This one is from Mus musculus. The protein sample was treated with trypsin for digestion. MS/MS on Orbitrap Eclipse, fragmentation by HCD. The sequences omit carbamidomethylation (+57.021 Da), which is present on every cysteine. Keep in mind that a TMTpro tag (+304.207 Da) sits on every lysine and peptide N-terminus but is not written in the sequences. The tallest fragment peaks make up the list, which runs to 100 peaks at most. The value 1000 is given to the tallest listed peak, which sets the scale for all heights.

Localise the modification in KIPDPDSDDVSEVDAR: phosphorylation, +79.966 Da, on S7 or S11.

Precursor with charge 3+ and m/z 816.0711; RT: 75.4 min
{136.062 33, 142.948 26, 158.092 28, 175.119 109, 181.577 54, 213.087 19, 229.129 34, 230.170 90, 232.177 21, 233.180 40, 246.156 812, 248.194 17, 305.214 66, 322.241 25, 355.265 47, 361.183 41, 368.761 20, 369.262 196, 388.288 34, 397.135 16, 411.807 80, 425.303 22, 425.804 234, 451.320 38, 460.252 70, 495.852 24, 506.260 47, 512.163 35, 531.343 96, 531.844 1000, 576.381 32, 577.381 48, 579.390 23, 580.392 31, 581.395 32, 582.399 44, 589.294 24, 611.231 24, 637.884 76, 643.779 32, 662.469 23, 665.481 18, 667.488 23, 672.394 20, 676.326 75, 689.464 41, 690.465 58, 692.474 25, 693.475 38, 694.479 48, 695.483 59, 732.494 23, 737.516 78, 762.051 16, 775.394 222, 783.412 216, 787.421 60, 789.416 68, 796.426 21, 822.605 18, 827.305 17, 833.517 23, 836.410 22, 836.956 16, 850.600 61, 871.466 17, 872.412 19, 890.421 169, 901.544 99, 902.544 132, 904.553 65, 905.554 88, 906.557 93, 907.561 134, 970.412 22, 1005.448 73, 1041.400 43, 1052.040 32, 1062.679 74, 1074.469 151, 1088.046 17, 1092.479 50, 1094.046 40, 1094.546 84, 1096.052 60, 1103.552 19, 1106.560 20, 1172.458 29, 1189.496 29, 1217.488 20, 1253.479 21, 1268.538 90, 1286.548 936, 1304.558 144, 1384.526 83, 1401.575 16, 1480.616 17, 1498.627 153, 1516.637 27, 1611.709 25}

S7, not S11, is consistent with y6 at 676.326, y7 at 775.394 and y8 at 890.421. S7 is the site: KIPDPDS[Phospho]DDVSEVDAR.

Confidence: almost certain
Annotated peaks: b4²⁺ at 531.84, y12-H3PO4 at 1286.55, y2 at 246.16, b2²⁺ at 425.80, y7 at 775.39, parent-H3PO4³⁺ at 783.41, b1²⁺ at 369.26, y8 at 890.42, y14-H3PO4 at 1498.63, y10-H3PO4 at 1074.47, y1 at 175.12, y12 at 1384.53, b1 at 737.52, b6²⁺ at 637.88, y6 at 676.33, b4 at 1062.68, y9 at 1005.45, y4 at 460.25, whole tag at 305.21, b2 at 850.60, b9-H3PO4²⁺ at 787.42, y3 at 361.18, y2-NH3 at 229.13, y12-H3PO4²⁺ at 643.78, b14-H3PO4²⁺ at 1052.04, y11-H3PO4 at 1189.50, y1-NH3 at 158.09, y15-H3PO4 at 1611.71, y5 at 589.29, b9²⁺ at 836.41, b7-H3PO4²⁺ at 672.39, int(PD) at 213.09, y8-H2O at 872.41, a2 at 822.61, b10-H3PO4²⁺ at 836.96, y13-H3PO4 at 1401.58